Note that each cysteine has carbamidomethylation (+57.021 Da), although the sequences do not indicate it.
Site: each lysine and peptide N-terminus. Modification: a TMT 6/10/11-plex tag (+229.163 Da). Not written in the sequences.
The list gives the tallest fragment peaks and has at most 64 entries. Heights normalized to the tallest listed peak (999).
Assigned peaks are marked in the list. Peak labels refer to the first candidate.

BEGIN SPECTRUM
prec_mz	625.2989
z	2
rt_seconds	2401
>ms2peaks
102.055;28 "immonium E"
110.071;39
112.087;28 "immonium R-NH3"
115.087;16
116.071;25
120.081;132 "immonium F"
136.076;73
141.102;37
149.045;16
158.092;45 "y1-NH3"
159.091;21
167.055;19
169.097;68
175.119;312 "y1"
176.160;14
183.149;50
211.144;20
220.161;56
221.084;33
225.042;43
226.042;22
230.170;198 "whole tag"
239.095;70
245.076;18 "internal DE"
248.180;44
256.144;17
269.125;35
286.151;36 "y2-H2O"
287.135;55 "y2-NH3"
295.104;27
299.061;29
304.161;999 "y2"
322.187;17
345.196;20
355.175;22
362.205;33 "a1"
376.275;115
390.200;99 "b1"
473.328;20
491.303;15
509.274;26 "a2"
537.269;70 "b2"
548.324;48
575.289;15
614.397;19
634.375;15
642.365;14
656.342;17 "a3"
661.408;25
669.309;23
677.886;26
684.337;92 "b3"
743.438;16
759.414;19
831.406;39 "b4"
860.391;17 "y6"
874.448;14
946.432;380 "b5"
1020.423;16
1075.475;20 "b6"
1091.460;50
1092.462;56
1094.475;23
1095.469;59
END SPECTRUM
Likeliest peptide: CFFFDER
Confidence: near certain, 98%
Other contenders: none found
Molecular formula: C55[13C]4H81N12[15N]O15S
Calculated monoisotopic mass: 1248.5800 Da
Explained intensity: 65%
Cleavages seen: 6 of 6
Precursor neutral mass: 1248.583 Da

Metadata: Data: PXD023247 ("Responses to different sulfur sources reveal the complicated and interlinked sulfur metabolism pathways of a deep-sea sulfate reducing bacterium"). The sample was prepared from Oceanidesulfovibrio marinus. Recorded for this sample: run type: fraction series; strain: CS1; material: cells. enzyme=trypsin. Spectra were acquired by HCD fragmentation; the instrument was Q Exactive Plus.